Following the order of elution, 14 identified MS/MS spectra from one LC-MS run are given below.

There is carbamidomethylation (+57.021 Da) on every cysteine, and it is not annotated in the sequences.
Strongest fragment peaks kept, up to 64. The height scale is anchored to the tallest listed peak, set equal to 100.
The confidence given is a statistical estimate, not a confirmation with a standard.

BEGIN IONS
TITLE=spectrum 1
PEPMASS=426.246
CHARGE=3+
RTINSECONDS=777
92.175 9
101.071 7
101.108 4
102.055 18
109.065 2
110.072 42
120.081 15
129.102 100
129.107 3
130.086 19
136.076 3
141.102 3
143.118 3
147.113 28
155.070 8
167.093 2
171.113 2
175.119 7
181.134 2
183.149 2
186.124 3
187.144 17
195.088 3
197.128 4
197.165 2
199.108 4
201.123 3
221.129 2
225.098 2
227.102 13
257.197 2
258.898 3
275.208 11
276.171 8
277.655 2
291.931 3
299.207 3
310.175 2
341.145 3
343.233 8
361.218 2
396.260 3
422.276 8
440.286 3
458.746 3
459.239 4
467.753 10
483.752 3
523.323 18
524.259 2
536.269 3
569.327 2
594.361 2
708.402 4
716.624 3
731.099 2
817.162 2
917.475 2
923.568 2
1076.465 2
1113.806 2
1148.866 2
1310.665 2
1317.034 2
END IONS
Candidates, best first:
#1 KTLPENATFKK, 99%
Mods: none
Interpreted peaks:
m/z 147.113: y1
m/z 275.208: y2
m/z 422.276: y3
m/z 523.323: y4
m/z 594.361: y5
m/z 708.402: y6
m/z 467.753: y8++
m/z 343.233: b3
m/z 440.286: b4
m/z 569.327: b5
m/z 129.102: y1-H2O
m/z 130.086: y1-NH3
m/z 257.197: y2-H2O
m/z 917.475: y8-NH3
m/z 458.746: y8-H2O++
m/z 459.239: y8-NH3++
m/z 101.108: a1
m/z 341.145: internal PEN
m/z 102.055: E immonium
m/z 120.081: F immonium

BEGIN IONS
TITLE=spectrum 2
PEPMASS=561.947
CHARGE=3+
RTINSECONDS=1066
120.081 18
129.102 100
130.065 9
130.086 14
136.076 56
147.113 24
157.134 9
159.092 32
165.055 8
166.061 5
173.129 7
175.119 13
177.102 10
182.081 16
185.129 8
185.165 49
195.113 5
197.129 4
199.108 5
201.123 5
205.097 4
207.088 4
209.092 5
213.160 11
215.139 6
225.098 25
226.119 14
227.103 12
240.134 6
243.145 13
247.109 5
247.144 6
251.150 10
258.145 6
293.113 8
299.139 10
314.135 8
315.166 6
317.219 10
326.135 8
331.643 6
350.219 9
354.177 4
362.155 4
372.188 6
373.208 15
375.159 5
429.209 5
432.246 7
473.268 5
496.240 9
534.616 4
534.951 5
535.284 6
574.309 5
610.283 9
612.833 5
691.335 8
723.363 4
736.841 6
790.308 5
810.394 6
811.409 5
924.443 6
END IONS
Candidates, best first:
#1 VLHSHWNSLNKGEY, 99%
Mods: none
Interpreted peaks:
m/z 182.081: y1
m/z 496.240: y4
m/z 610.283: y5
m/z 723.363: y6
m/z 810.394: y7
m/z 924.443: y8
m/z 213.160: b2
m/z 350.219: b3
m/z 574.309: b5
m/z 293.113: y2-H2O
m/z 429.209: b7-NH3++
m/z 185.165: a2
m/z 315.166: internal NSL
m/z 362.155: internal HSH
m/z 136.076: Y immonium
m/z 159.092: W immonium

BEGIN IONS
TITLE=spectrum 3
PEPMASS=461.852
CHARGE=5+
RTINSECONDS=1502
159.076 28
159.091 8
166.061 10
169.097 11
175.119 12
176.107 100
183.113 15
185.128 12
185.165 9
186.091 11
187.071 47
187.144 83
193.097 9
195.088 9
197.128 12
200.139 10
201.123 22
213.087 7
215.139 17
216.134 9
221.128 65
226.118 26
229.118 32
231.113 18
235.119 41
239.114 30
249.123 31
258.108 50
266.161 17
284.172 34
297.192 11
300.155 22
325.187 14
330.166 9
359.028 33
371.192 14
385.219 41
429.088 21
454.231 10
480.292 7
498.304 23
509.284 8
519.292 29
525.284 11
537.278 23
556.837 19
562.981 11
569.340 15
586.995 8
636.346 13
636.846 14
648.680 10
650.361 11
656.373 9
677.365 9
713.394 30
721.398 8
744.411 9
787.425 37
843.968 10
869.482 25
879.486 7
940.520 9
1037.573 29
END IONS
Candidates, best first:
#1 FTLDAALSSKPHPAGVGSALTHK, 99%
Mods: none
Interpreted peaks:
m/z 284.172: y2
m/z 385.219: y3
m/z 498.304: y4
m/z 569.340: y5
m/z 656.373: y6
m/z 713.394: y7
m/z 869.482: y9
m/z 940.520: y10
m/z 1037.573: y11
m/z 519.292: y11++
m/z 636.346: y13++
m/z 787.425: y16++
m/z 525.284: y16+++
m/z 843.968: y17++
m/z 562.981: y17+++
m/z 879.486: y18++
m/z 648.680: y20+++
m/z 249.123: b2
m/z 266.161: y2-H2O
m/z 480.292: y4-H2O
m/z 231.113: b2-H2O
m/z 221.128: a2
m/z 226.118: internal PAG
m/z 258.108: internal DAA
m/z 300.155: internal LDA
m/z 325.187: internal PAGV
m/z 330.166: internal TLD
m/z 371.192: internal LDAA
m/z 636.846: y13++ 13C

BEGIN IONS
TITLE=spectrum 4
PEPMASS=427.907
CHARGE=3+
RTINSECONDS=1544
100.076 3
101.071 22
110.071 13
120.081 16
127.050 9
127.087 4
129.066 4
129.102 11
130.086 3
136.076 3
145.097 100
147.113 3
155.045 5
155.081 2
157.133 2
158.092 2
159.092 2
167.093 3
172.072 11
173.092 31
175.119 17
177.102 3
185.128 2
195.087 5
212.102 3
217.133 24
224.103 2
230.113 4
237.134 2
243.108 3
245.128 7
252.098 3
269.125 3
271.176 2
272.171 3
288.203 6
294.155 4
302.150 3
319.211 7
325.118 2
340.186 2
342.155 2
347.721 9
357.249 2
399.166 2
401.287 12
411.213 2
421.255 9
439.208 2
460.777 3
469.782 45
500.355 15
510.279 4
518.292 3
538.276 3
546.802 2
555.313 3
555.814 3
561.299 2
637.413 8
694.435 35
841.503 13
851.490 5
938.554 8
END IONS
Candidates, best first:
#1 TAGNPFGHVILR, 99%
Mods: none
Interpreted peaks:
m/z 175.119: y1
m/z 288.203: y2
m/z 401.287: y3
m/z 500.355: y4
m/z 637.413: y5
m/z 319.211: y5++
m/z 694.435: y6
m/z 347.721: y6++
m/z 841.503: y7
m/z 421.255: y7++
m/z 938.554: y8
m/z 469.782: y8++
m/z 555.313: y10++
m/z 173.092: b2
m/z 230.113: b3
m/z 158.092: y1-NH3
m/z 271.176: y2-NH3
m/z 518.292: y9-NH3++
m/z 546.802: y10-NH3++
m/z 155.081: b2-H2O
m/z 212.102: b3-H2O
m/z 145.097: a2
m/z 101.071: internal AG-CO
m/z 129.066: internal AG
m/z 167.093: internal GH-CO
m/z 172.072: internal GN
m/z 195.087: internal GH
m/z 217.133: internal PF-CO
m/z 237.134: internal HV
m/z 243.108: internal AGN
m/z 245.128: internal PF
m/z 269.125: internal GNP
m/z 294.155: internal GHV
m/z 302.150: internal PFG
m/z 342.155: internal FGH
m/z 439.208: internal PFGH
m/z 538.276: internal PFGHV
m/z 110.071: H immonium
m/z 120.081: F immonium
m/z 555.814: y10++ 13C

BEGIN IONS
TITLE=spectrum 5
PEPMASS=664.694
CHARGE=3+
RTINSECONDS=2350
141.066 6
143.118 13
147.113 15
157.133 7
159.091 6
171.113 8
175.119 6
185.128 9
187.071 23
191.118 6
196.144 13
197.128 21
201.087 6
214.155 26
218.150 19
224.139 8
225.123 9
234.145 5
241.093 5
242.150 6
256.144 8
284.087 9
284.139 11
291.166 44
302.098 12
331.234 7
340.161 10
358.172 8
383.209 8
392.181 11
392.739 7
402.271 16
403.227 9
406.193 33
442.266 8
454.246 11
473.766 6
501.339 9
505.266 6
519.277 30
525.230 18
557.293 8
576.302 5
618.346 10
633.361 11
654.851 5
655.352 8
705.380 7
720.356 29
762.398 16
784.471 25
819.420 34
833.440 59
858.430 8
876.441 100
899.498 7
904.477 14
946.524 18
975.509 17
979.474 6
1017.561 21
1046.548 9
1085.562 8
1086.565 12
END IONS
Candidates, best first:
#1 AEKIDYILAVGGGSVIDGSK, 99%
Mods: none
Interpreted peaks:
m/z 147.113: y1
m/z 234.145: y2
m/z 291.166: y3
m/z 406.193: y4
m/z 519.277: y5
m/z 618.346: y6
m/z 705.380: y7
m/z 762.398: y8
m/z 819.420: y9
m/z 876.441: y10
m/z 975.509: y11
m/z 1046.548: y12
m/z 201.087: b2
m/z 442.266: b4
m/z 557.293: b5
m/z 720.356: b6
m/z 833.440: b7
m/z 946.524: b8
m/z 473.766: b8++
m/z 1017.561: b9
m/z 858.430: y10-H2O
m/z 143.118: internal AV-CO
m/z 157.133: internal LA-CO
m/z 171.113: internal AV
m/z 185.128: internal LA
m/z 392.181: internal IDY
m/z 505.266: internal IDYI
Another precursor seems to contribute: QLGEDPWVAIAK, 2+, precursor 663.86. Ions: y2 218.150, b2 242.150, y3 331.234, y4 402.271, y5 501.339, y7 784.471, y8 899.498, y10 1085.562

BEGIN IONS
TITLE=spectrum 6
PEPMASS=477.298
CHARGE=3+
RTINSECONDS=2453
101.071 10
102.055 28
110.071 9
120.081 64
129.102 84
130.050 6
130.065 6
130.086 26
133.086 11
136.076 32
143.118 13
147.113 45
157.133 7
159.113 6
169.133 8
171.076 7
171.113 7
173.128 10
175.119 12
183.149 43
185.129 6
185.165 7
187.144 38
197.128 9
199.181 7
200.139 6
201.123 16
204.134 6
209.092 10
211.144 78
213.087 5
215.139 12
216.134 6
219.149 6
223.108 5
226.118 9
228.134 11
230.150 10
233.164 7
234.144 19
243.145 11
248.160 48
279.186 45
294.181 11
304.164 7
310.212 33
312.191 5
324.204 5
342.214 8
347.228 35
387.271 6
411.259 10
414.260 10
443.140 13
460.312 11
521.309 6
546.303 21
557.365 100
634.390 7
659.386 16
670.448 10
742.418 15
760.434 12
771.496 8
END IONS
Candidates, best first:
#1 NKVFGLTLPLVTK, 99%
Mods: none
Interpreted peaks:
m/z 147.113: y1
m/z 248.160: y2
m/z 347.228: y3
m/z 460.312: y4
m/z 557.365: y5
m/z 279.186: y5++
m/z 670.448: y6
m/z 771.496: y7
m/z 243.145: b2
m/z 342.214: b3
m/z 546.303: b5
m/z 659.386: b6
m/z 760.434: b7
m/z 129.102: y1-H2O
m/z 130.086: y1-NH3
m/z 230.150: y2-H2O
m/z 226.118: b2-NH3
m/z 324.204: b3-H2O
m/z 742.418: b7-H2O
m/z 143.118: internal GL-CO
m/z 171.113: internal GL
m/z 173.128: internal VT-CO
m/z 183.149: internal LP-CO
m/z 187.144: internal LT-CO
m/z 197.128: internal LT-H2O
m/z 201.123: internal VT
m/z 211.144: internal LP
m/z 215.139: internal LT
m/z 294.181: internal TLP-H2O
m/z 304.164: internal VFG
m/z 310.212: internal PLV
m/z 312.191: internal TLP
m/z 411.259: internal PLVT
m/z 120.081: F immonium

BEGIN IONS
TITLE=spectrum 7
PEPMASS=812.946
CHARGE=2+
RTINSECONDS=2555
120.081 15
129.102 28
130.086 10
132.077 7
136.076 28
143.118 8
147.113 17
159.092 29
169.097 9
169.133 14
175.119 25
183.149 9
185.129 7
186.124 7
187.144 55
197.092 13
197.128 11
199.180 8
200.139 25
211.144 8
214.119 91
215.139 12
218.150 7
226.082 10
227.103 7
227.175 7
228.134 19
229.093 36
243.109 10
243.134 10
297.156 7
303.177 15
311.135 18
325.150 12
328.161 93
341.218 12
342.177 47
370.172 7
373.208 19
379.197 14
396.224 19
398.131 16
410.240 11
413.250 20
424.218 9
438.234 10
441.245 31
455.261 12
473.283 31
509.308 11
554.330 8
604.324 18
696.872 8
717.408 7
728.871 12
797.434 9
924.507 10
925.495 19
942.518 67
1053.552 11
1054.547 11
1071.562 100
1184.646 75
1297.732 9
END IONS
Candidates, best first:
#1 VNNLLEQPLMGIQR, 99%
Mods: none
Interpreted peaks:
m/z 175.119: y1
m/z 303.177: y2
m/z 473.283: y4
m/z 604.324: y5
m/z 717.408: y6
m/z 942.518: y8
m/z 1071.562: y9
m/z 1184.646: y10
m/z 1297.732: y11
m/z 214.119: b2
m/z 328.161: b3
m/z 441.245: b4
m/z 554.330: b5
m/z 797.434: y7-NH3
m/z 925.495: y8-NH3
m/z 1053.552: y9-H2O
m/z 197.092: b2-NH3
m/z 311.135: b3-NH3
m/z 424.218: b4-NH3
m/z 186.124: a2
m/z 413.250: a4
m/z 183.149: internal PL-CO
m/z 199.180: internal LL-CO
m/z 200.139: internal NL-CO
m/z 211.144: internal PL
m/z 215.139: internal LE-CO
m/z 227.175: internal LL
m/z 228.134: internal NL
m/z 229.093: internal NN
m/z 243.134: internal LE
m/z 341.218: internal NLL
m/z 342.177: internal NNL
m/z 455.261: internal NNLL
m/z 1054.547: y9-H2O 13C

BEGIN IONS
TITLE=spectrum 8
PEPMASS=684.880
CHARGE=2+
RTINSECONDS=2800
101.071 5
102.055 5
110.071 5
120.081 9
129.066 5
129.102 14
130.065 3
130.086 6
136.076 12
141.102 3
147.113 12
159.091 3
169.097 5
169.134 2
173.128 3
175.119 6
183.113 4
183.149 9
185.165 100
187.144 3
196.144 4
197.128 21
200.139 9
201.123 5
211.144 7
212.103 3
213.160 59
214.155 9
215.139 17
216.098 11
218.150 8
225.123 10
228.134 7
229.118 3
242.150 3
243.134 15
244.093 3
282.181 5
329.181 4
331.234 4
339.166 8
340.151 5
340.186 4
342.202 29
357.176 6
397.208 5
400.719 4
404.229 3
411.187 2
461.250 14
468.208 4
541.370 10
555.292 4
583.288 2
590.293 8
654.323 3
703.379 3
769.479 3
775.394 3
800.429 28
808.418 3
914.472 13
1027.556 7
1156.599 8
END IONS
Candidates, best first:
#1 VIEINPLEGWAK, 99%
Mods: none
Interpreted peaks:
m/z 147.113: y1
m/z 218.150: y2
m/z 404.229: y3
m/z 461.250: y4
m/z 590.293: y5
m/z 703.379: y6
m/z 800.429: y7
m/z 400.719: y7++
m/z 914.472: y8
m/z 1027.556: y9
m/z 1156.599: y10
m/z 213.160: b2
m/z 342.202: b3
m/z 129.102: y1-H2O
m/z 130.086: y1-NH3
m/z 200.139: y2-H2O
m/z 201.123: y2-NH3
m/z 185.165: a2
m/z 183.149: internal PL-CO
m/z 211.144: internal PL
m/z 212.103: internal NP
m/z 215.139: internal IE-CO
m/z 225.123: internal IE-H2O
m/z 228.134: internal IN
m/z 243.134: internal IE
m/z 340.186: internal PLE
m/z 397.208: internal PLEG
m/z 583.288: internal PLEGW
m/z 654.323: internal PLEGWA
m/z 102.055: E immonium
m/z 159.091: W immonium
Another precursor seems to contribute: QLDAGLIDPIALK, 2+, precursor 683.90. Ions: b2 242.150, y3 331.234, b3 357.176, y5 541.370, y7 769.479

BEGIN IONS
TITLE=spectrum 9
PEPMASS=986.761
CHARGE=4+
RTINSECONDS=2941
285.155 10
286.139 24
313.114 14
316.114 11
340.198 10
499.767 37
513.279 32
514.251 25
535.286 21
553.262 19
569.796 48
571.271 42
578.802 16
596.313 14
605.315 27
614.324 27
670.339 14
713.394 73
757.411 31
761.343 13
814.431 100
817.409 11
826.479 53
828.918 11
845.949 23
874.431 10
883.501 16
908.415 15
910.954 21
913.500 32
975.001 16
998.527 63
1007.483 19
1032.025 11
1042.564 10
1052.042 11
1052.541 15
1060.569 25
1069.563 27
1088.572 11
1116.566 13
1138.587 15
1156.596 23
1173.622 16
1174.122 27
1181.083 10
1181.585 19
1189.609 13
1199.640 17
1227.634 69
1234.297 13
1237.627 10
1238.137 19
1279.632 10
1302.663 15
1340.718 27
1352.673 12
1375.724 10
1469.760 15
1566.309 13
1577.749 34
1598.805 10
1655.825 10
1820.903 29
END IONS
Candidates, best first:
#1 AGRIDTVLGDASALEEGLLNKPGGKEYEFVGPSLTDPK, 99%
Mods: none
Interpreted peaks:
m/z 757.411: y7
m/z 814.431: y8
m/z 913.500: y9
m/z 1060.569: y10
m/z 1189.609: y11
m/z 1352.673: y12
m/z 1820.903: y17
m/z 910.954: y17++
m/z 975.001: y18++
m/z 1032.025: y19++
m/z 1088.572: y20++
m/z 1173.622: y22++
m/z 1238.137: y23++
m/z 1302.663: y24++
m/z 513.279: b5
m/z 614.324: b6
m/z 713.394: b7
m/z 826.479: b8
m/z 883.501: b9
m/z 998.527: b10
m/z 499.767: b10++
m/z 1069.563: b11
m/z 535.286: b11++
m/z 1156.596: b12
m/z 578.802: b12++
m/z 1227.634: b13
m/z 1340.718: b14
m/z 1469.760: b15
m/z 1598.805: b16
m/z 1655.825: b17
m/z 1234.297: b36+++
m/z 1042.564: y10-H2O
m/z 596.313: b6-H2O
m/z 1052.541: b11-NH3
m/z 1138.587: b12-H2O
m/z 569.796: b12-H2O++
m/z 605.315: b13-H2O++
m/z 1199.640: a13
m/z 286.139: internal LGD
m/z 316.114: internal EEG
m/z 340.198: internal NKP
m/z 514.251: internal PSLTD
m/z 1174.122: y22++ 13C

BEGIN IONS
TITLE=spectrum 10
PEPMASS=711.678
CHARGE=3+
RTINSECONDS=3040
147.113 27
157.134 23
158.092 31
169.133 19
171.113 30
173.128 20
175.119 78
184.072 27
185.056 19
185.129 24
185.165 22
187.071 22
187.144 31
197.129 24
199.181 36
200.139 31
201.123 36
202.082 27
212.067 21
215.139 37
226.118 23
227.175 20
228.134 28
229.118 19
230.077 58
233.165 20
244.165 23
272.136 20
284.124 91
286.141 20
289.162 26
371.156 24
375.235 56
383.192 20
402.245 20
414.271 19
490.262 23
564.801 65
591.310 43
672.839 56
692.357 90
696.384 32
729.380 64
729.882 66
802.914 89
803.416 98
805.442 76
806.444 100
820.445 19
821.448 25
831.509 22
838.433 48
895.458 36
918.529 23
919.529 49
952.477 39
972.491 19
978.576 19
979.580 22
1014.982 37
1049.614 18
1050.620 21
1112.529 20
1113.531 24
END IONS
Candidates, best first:
#1 NDNNAFITDRFEFFIGGR, 99%
Mods: none
Interpreted peaks:
m/z 175.119: y1
m/z 289.162: y3
m/z 402.245: y4
m/z 696.384: y6
m/z 972.491: y8
m/z 564.801: y9++
m/z 672.839: y11++
m/z 729.380: y12++
m/z 802.914: y13++
m/z 838.433: y14++
m/z 895.458: y15++
m/z 952.477: y16++
m/z 230.077: b2
m/z 158.092: y1-NH3
m/z 272.136: y3-NH3
m/z 212.067: b2-H2O
m/z 202.082: a2
m/z 228.134: internal IGG
m/z 729.882: y12++ 13C
m/z 803.416: y13++ 13C

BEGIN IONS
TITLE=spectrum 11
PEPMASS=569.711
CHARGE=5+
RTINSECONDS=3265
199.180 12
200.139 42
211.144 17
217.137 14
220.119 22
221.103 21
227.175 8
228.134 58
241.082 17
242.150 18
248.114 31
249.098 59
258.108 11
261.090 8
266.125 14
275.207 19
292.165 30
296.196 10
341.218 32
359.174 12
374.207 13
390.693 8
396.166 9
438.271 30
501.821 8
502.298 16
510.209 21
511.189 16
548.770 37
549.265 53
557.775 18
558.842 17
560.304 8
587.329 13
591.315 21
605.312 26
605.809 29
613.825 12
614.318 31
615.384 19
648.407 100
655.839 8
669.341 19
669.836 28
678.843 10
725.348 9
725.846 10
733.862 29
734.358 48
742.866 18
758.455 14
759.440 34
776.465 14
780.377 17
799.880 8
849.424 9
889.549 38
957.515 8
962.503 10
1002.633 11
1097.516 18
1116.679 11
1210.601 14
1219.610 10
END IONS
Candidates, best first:
#1 QHFDLRPYGLQEMLNLLQPIYKK, 99%
Mods: none
Interpreted peaks:
m/z 275.207: y2
m/z 438.271: y3
m/z 648.407: y5
m/z 776.465: y6
m/z 889.549: y7
m/z 1002.633: y8
m/z 501.821: y8++
m/z 1116.679: y9
m/z 558.842: y9++
m/z 615.384: y10++
m/z 266.125: b2
m/z 557.775: b9++
m/z 614.318: b10++
m/z 742.866: b12++
m/z 759.440: y6-NH3
m/z 248.114: b2-H2O
m/z 249.098: b2-NH3
m/z 396.166: b3-NH3
m/z 510.209: b4-H2O
m/z 511.189: b4-NH3
m/z 780.377: b6-NH3
m/z 390.693: b6-NH3++
m/z 1097.516: b9-NH3
m/z 548.770: b9-H2O++
m/z 549.265: b9-NH3++
m/z 1210.601: b10-NH3
m/z 605.312: b10-H2O++
m/z 605.809: b10-NH3++
m/z 669.341: b11-H2O++
m/z 669.836: b11-NH3++
m/z 733.862: b12-H2O++
m/z 734.358: b12-NH3++
m/z 799.880: b13-NH3++
m/z 199.180: internal LL-CO
m/z 200.139: internal LN-CO
m/z 211.144: internal PI
m/z 227.175: internal LL
m/z 228.134: internal LN
m/z 242.150: internal LQ
m/z 258.108: internal QE
m/z 261.090: internal EM
m/z 292.165: internal YK
m/z 341.218: internal LNL
m/z 359.174: internal MLN
m/z 374.207: internal PIY
m/z 502.298: internal PIYK

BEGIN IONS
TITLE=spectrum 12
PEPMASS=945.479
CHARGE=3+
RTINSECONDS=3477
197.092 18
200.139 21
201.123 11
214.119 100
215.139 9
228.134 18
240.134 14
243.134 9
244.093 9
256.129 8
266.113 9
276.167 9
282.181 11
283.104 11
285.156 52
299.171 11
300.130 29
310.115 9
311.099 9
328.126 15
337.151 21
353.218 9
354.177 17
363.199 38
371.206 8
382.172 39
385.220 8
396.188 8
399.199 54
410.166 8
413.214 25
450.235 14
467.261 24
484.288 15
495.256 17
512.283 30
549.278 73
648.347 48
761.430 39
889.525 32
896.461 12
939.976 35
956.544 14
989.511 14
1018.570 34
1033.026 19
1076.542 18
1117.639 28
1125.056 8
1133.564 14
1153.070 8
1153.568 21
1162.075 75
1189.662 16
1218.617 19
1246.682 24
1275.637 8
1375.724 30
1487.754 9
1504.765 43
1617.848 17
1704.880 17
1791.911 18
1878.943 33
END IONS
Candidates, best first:
#1 VNANIGNSSVSSSIEEEVEKLVWSTR, 99%
Mods: none
Interpreted peaks:
m/z 276.167: y2
m/z 363.199: y3
m/z 549.278: y4
m/z 648.347: y5
m/z 761.430: y6
m/z 889.525: y7
m/z 1018.570: y8
m/z 1117.639: y9
m/z 1246.682: y10
m/z 1375.724: y11
m/z 1504.765: y12
m/z 1617.848: y13
m/z 1704.880: y14
m/z 1791.911: y15
m/z 896.461: y15++
m/z 1878.943: y16
m/z 939.976: y16++
m/z 989.511: y17++
m/z 1033.026: y18++
m/z 1076.542: y19++
m/z 1133.564: y20++
m/z 1162.075: y21++
m/z 1218.617: y22++
m/z 1275.637: y23++
m/z 214.119: b2
m/z 285.156: b3
m/z 399.199: b4
m/z 512.283: b5
m/z 1125.056: y20-NH3++
m/z 1153.070: y21-H2O++
m/z 1153.568: y21-NH3++
m/z 197.092: b2-NH3
m/z 382.172: b4-NH3
m/z 495.256: b5-NH3
m/z 371.206: a4
m/z 484.288: a5
m/z 200.139: internal NI-CO
m/z 201.123: internal SI
m/z 215.139: internal IE-CO
m/z 228.134: internal NI
m/z 243.134: internal IE
m/z 299.171: internal ANI
m/z 300.130: internal NAN
m/z 413.214: internal NANI

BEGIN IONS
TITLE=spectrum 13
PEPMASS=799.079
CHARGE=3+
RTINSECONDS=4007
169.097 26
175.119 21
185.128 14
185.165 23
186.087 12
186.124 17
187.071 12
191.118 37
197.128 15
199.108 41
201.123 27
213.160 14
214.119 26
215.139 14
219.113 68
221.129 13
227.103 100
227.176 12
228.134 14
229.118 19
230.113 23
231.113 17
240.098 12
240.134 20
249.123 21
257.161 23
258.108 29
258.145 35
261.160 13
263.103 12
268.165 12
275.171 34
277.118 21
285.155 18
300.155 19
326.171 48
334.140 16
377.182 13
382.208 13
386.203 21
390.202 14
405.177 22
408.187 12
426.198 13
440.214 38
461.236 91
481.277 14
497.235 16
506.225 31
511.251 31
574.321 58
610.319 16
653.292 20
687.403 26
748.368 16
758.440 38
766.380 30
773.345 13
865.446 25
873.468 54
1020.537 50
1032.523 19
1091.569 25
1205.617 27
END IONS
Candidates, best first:
#1 FTQEFIVPEVNAFDALLGEQK, 99%
Mods: none
Interpreted peaks:
m/z 275.171: y2
m/z 461.236: y4
m/z 574.321: y5
m/z 687.403: y6
m/z 758.440: y7
m/z 873.468: y8
m/z 1020.537: y9
m/z 1091.569: y10
m/z 1205.617: y11
m/z 249.123: b2
m/z 377.182: b3
m/z 506.225: b4
m/z 653.292: b5
m/z 766.380: b6
m/z 865.446: b7
m/z 257.161: y2-H2O
m/z 258.145: y2-NH3
m/z 386.203: y3-H2O
m/z 231.113: b2-H2O
m/z 748.368: b6-H2O
m/z 221.129: a2
m/z 285.155: internal VNA
m/z 300.155: internal DAL
m/z 326.171: internal VPE
m/z 334.140: internal AFD
m/z 390.202: internal EFI
m/z 405.177: internal QEF
m/z 440.214: internal PEVN
m/z 511.251: internal PEVNA

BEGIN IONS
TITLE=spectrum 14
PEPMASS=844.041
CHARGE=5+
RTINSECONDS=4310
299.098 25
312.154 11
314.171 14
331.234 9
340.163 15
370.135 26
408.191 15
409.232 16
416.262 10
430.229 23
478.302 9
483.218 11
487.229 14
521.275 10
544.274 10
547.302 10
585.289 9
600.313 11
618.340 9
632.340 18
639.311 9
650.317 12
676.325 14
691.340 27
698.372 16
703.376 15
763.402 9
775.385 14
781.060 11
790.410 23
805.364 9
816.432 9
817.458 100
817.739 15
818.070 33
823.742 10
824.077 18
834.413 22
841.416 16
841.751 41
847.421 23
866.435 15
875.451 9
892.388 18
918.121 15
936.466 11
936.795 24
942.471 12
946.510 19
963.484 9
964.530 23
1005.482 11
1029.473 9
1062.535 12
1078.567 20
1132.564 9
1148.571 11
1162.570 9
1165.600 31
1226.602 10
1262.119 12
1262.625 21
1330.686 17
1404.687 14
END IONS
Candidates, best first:
#1 QKEDLPLVHWSVQDSLHQAEQAIDGLLSNFPNQFIAK, 90%
Mods: none
Interpreted peaks:
m/z 331.234: y3
m/z 478.302: y4
m/z 817.458: y7
m/z 409.232: y7++
m/z 964.530: y8
m/z 1078.567: y9
m/z 1165.600: y10
m/z 781.060: b20+++
m/z 823.742: b21+++
m/z 847.421: b22+++
m/z 942.471: b25+++
m/z 703.376: y6-NH3
m/z 1148.571: y10-NH3
m/z 483.218: b4-H2O
m/z 1062.535: b18-NH3++
m/z 1162.570: b20-NH3++
m/z 1226.602: b21-NH3++
m/z 1262.119: b22-NH3++
m/z 1404.687: b25-NH3++
m/z 340.163: internal PNQ
m/z 487.229: internal FPNQ
m/z 600.313: internal PNQFI
m/z 824.077: b21+++ 13C
m/z 1262.625: b22-NH3++ 13C

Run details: The sample is from Aliivibrio salmonicida LFI1238. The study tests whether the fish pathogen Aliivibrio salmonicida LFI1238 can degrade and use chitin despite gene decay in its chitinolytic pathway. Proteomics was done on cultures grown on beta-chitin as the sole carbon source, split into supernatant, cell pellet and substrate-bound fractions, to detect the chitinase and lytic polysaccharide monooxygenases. Experimental condition: strain: LFI1238; medium: minimal medium with 1% beta-chitin as sole carbon source; time: mid-exponential phase. The sample was digested using trypsin. Instrument used: Q Exactive. Fragmentation used: HCD.